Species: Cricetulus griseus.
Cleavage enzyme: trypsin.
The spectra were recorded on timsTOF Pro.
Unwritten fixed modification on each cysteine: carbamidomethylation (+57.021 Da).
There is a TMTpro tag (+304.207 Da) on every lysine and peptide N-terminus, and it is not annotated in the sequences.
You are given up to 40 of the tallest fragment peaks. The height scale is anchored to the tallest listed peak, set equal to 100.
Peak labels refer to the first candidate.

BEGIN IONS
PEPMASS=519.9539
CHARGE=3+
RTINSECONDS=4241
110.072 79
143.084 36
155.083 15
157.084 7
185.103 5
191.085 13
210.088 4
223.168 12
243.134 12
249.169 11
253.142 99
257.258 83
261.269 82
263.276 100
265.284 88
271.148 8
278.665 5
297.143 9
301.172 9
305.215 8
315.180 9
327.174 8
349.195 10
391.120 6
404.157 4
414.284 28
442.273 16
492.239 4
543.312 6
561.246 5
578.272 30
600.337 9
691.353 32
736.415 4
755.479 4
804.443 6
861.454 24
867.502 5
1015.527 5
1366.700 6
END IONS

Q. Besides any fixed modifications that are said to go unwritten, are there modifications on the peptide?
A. No reportable modification.

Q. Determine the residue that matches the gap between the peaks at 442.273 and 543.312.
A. The gap amounts to 101.039; the matching residue is threonine (T) at residue mass 101.048.

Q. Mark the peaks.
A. 578.272 (y5) | 691.353 (y6) | 804.443 (y7) | 861.454 (y8) | 1015.527 (y10) | 442.273 (b1) | 543.312 (b2) | 600.337 (b3) | 349.195 (b4++) | 867.502 (b6) | 271.148 (y2-H2O) | 561.246 (y5-NH3) | 736.415 (b5-H2O) | 1366.700 (b11-NH3) | 414.284 (a1) | 404.157 (SMAN internal) | 110.072 (imm H) | 305.215 (intact tag)

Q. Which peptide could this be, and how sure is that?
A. HTGPGLLSMANR
Chance of being right: 99%

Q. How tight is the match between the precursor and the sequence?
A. Calculated m/z 519.9545 implies an error of -1.2 ppm.

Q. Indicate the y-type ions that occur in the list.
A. y5, y6, y7, y8 and y10.

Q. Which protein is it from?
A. E3 SUMO-protein ligase RanBP2 (Ranbp2, A0A8C2QC64), residues 3022 to 3033 (not unique: other genes encoding it, 1).